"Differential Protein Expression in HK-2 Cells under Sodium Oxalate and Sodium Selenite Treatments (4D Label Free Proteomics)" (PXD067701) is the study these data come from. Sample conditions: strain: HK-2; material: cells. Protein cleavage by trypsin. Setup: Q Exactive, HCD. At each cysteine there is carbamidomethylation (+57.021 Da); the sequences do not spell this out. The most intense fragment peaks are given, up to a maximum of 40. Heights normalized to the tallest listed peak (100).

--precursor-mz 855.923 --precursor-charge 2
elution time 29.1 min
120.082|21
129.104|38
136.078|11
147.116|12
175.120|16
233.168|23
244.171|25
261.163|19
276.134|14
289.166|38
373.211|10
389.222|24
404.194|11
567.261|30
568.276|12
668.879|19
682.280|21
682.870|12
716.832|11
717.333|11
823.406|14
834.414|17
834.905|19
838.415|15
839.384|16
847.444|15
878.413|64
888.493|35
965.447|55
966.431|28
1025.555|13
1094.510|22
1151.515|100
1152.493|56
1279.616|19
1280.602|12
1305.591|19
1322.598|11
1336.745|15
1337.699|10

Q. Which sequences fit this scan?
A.
#1 IFQK[+43.0058]GESPVDYDGGR	high, 90%

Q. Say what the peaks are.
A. y11 at 1151.515, y8 at 878.413, y9 at 965.447, y3 at 289.166, y5 at 567.261, b3 at 389.222, a2 at 233.168, y6 at 682.280, F immonium at 120.082, b2 at 261.163, y12-NH3 at 1305.591, y1 at 175.120, y13-NH3++ at 717.333, Y immonium at 136.078, y13-H2O++ at 716.832, y12 at 1322.598, y4 at 404.194